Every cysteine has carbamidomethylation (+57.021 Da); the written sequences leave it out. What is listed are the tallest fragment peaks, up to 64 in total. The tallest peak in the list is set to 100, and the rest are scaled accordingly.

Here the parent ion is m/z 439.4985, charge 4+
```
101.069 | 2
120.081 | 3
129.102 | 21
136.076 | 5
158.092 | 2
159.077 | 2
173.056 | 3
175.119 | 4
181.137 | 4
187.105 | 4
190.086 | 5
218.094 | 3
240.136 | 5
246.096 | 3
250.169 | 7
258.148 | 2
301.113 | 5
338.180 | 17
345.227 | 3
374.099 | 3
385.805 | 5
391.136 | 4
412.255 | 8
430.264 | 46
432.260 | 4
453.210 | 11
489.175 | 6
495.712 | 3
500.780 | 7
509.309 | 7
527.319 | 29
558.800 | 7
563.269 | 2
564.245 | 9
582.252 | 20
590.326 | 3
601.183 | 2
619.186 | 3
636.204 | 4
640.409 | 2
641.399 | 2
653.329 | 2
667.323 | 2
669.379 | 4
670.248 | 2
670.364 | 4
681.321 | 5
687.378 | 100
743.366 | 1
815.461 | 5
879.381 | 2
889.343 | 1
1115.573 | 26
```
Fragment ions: 175.119 -> y1 +R; 345.227 -> y3 +GL; 432.260 -> y4 +S; 590.326 -> y6 +GT; 687.378 -> y7 +P; 815.461 -> y8 +K; 500.780 -> y10 2+ +GQ; 1115.573 -> y11 +D; 430.264 -> b4; 527.319 -> b5 +P; 640.409 -> b6 +I; 158.092 -> y1-NH3; 258.148 -> y5-H2O 2+; 669.379 -> y7-H2O; 670.364 -> y7-NH3; 412.255 -> b4-H2O; 509.309 -> b5-H2O; 159.077 -> int(GT); 173.056 -> int(DG); 301.113 -> int(DGQ)
Possible sequences:
- KLTSPIDGQKPGTSGLR	99%
Modifications: none
Elemental formula: C75H131N23O25
Calculated mass: 1753.9686 Da
Precursor error: -2.1 ppm
Share of listed intensity explained: 61%
Bond coverage: 10 of 16
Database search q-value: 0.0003
Stretches of unproven order: K1-S4, G8-Q9, G12-T13, G15-L16

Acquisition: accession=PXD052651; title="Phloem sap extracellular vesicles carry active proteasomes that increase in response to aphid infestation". The sample is from Cucumis melo var. momordica. Recorded for this sample: material: phloem sap extracellular vesicles. Enzyme used for proteolysis: trypsin. Mass spectrometer: TripleTOF 5600.